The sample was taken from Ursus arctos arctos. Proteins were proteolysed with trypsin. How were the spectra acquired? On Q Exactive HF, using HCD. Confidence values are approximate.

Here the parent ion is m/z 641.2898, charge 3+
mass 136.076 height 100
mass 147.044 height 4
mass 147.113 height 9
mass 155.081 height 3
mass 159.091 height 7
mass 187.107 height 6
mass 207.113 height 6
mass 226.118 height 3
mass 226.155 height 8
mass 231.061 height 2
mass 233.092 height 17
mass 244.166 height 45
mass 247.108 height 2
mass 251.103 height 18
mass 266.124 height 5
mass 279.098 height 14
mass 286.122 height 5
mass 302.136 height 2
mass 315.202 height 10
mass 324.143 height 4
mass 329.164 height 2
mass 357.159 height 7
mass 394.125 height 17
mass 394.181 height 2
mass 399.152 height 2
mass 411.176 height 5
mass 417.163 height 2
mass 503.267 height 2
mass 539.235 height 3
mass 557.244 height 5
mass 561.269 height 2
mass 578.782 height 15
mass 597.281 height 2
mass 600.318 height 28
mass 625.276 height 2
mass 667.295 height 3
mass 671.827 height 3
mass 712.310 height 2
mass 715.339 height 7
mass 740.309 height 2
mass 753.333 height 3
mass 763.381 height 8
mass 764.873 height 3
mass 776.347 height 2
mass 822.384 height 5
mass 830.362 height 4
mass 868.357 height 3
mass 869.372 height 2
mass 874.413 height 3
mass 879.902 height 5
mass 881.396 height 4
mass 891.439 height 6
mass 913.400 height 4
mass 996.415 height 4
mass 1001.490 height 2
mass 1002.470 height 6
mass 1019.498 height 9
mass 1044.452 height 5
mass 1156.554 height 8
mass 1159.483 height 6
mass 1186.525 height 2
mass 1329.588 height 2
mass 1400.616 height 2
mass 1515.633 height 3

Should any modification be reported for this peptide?
Yes, list deamidation on N2.

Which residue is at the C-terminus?
Lysine (K).

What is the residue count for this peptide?
Residues: 16.

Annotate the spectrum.
147.113  y1
244.166  y2
315.202  y3
503.267  y5
600.318  y6
763.381  y7
891.439  y8
1019.498  y9
1156.554  y10
578.782  y10 2+
671.827  y11 2+
715.339  y12 2+
764.873  y13 2+
822.384  y14 2+
879.902  y15 2+
279.098  b2
394.125  b3
1159.483  b9
226.155  y2-H2O
874.413  y8-NH3
1002.470  y9-NH3
251.103  a2
155.081  int(PG)
187.107  int(VS)
231.061  int(N(deam)D)
266.124  int(HQ)
286.122  int(PGM)
302.136  int(DVS)
324.143  int(WH)
357.159  int(PGMA)
394.181  int(HQQ)
411.176  int(SWH)
417.163  int(N(deam)DVS)
539.235  int(SWHQ)
557.244  int(HQQY)
136.076  imm(Y)
159.091  imm(W)

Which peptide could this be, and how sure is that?
YN(deam)DVSWHQQYPGMAPK
P(correct): 99%
Runners-up: none found

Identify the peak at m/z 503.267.
What appears at m/z 503.267 is y5, namely the last 5 residues (GMAPK), charge 1+.